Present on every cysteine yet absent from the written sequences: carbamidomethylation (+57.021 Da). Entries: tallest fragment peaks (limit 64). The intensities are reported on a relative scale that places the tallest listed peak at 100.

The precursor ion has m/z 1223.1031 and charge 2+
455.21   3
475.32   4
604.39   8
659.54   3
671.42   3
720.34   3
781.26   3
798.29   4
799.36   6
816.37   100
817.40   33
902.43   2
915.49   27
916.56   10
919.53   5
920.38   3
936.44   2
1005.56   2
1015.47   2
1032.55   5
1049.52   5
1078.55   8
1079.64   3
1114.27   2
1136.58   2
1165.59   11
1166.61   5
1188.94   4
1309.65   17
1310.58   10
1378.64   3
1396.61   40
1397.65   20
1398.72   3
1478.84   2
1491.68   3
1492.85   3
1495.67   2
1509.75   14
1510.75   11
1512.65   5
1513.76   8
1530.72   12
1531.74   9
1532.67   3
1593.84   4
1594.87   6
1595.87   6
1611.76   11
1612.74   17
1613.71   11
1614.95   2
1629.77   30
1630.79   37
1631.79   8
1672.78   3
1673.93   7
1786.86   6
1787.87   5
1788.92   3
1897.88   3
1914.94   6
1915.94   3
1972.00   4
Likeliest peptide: FAAQIQNYLSSGSYVPDEITNK
Confidence: 99%
Molecular formula: C109H165N27O37
Error: +2.3 ppm
Backbone bonds with an ion: 13 of 21
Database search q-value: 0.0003
Protein match: Adenylate kinase (adk, Q601J4)
Fragment ions: y7 816.37; y13 1396.61; b15 isotope 1630.79; y7 isotope 817.40; b15 1629.77; y8 915.49; y13 isotope 1397.65; b15-NH3 1612.74; y12 1309.65; y14 1509.75; b14 1530.72; b15-H2O 1611.76; y10 1165.59; b15-NH3 isotope 1613.71; y14 isotope 1510.75; y8 isotope 916.56; y12 isotope 1310.58; b14 isotope 1531.74; y5 604.39; b14-NH3 1513.76; y9 1078.55; y17 1914.94; y7-NH3 799.36; y16 1786.86; b8-NH3 919.53; y16 isotope 1787.87; y10 isotope 1166.61; b9-NH3 1032.55; b14-H2O 1512.65; b9 1049.52; y4 475.32; y15 1672.78; y17 isotope 1915.94; y17-NH3 1897.88; y9 isotope 1079.64; b8-NH3 isotope 920.38; y13-H2O 1378.64; y14-H2O 1491.68; b10 1136.58; y18-H2O++ 1005.56; b8 936.44; y20++ 1114.27

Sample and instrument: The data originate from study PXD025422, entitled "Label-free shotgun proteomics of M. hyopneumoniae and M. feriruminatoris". Species in the dataset: Mesomycoplasma hyopneumoniae 232 and Mycoplasma feriruminatoris. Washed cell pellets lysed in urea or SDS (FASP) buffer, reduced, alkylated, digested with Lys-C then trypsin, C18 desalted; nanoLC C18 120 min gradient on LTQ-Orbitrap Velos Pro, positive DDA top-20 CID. Conditions of this sample: strain: 232; material: cells; medium: Hayflick medium without glucose with 0.5% sodium pyruvate; time: 48 h growth. Digestion protease: trypsin. Data were collected with CID fragmentation on LTQ Orbitrap Velos. The fragment scans are low resolution (about ±0.5 m/z).